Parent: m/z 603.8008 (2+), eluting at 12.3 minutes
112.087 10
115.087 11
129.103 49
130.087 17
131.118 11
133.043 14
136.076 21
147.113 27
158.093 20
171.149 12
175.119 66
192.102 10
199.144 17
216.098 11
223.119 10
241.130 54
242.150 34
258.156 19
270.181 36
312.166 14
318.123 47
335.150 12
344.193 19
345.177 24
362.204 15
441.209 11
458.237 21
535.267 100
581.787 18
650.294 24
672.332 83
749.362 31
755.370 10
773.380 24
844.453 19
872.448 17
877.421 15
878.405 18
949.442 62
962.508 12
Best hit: TRAEVDTVC[+57.0215]R (prob. 0.99)
Mods: carbamidomethylation on C9
Chemical formula: C47H83N17O18S
Calculated monoisotopic mass: 1205.5823 Da
Matched intensity: 65%
Peak labels: [(112.09, "imm(R-17)"), (133.04, "imm(C(cam))"), (158.09, "y1-17"), (175.12, "y1"), (241.13, "b2-17"), (258.16, "b2"), (312.17, "b3-17"), (318.12, "y2-17"), (335.15, "y2"), (441.21, "b4-17"), (458.24, "b4"), (535.27, "y4"), (650.29, "y5"), (672.33, "b6"), (749.36, "y6"), (755.37, "b7-18"), (773.38, "b7"), (844.45, "a8"), (872.45, "b8"), (878.41, "y7"), (949.44, "y8")]

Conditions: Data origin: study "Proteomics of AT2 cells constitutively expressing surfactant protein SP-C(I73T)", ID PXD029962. The sample was taken from Mus musculus. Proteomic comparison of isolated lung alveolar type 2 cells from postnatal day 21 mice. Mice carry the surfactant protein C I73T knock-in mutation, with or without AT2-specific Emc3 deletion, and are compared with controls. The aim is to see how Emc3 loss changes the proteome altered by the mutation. Recorded for this sample: strain: C57BL/6J; material: isolated lung alveolar type 2 cells; genotype: Sftpc I73T knock-in with Emc3 deletion in AT2 cells (I73T/CreERT;Emc3 flox/flox). Peptides were generated by digestion with trypsin. Instrument = Q Exactive HF; fragmentation = HCD.